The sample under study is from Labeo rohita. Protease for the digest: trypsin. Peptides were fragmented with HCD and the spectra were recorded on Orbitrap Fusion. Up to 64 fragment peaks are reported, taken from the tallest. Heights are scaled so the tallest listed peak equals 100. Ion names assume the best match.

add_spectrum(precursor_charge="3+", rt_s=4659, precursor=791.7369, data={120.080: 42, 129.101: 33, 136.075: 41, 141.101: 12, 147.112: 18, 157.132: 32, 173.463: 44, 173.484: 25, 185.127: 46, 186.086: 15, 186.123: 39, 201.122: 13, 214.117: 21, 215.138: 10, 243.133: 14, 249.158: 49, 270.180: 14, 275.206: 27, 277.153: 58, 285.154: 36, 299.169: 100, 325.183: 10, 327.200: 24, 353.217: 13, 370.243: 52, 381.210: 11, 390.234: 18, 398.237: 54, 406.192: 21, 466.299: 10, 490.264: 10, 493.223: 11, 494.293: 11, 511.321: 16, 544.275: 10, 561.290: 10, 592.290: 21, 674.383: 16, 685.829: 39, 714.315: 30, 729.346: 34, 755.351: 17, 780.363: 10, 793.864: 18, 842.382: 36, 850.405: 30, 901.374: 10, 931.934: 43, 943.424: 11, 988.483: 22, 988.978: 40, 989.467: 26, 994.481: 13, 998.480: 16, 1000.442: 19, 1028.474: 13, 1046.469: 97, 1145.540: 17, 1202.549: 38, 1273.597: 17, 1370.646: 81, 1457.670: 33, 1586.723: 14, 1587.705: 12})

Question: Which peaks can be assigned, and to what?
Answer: 147.112 y1, 275.206 y2, 390.234 y3, 592.290 y5, 755.351 y6, 842.382 y7, 1046.469 y9, 1145.540 y10, 1273.597 y12, 1370.646 y13, 685.829 y13^2, 1457.670 y14, 729.346 y14^2, 1586.723 y15, 793.864 y15^2, 850.405 y16^2, 931.934 y17^2, 988.483 y18^2, 185.127 b2, 299.169 b3, 398.237 b4, 511.321 b5, 674.383 b6, 129.101 y1-18, 381.210 b4-17, 494.293 b5-17, 157.132 a2, 370.243 a4, 186.086 internal-AN, 186.123 internal-NV-28, 214.117 internal-NV, 215.138 internal-LE-28, 243.133 internal-LE, 249.158 internal-LY-28, 277.153 internal-LY, 285.154 internal-ANV, 325.183 internal-PAGV, 327.200 internal-NVL, 406.192 internal-YLE, 490.264 internal-NVLY, 493.223 internal-YLES, 120.080 F immonium, 136.075 Y immonium, 988.978 y18^2 M+1

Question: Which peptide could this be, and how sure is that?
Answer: {"IANVLYLESPAGVGFSYSDDKK": 0.99}

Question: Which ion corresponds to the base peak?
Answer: At m/z 299.169 the ion is b3, which denotes the first 3 residues (IAN), charge 1+.

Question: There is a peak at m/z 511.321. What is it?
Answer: m/z 511.321 represents b5, namely the first 5 residues (IANVL), charge 1+.

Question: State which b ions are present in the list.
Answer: b2, b3, b4, b5 and b6.

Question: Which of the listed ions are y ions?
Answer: y1, y2, y3, y5, y6, y7, y9, y10, y12, y13, y14, y15, y16, y17 and y18.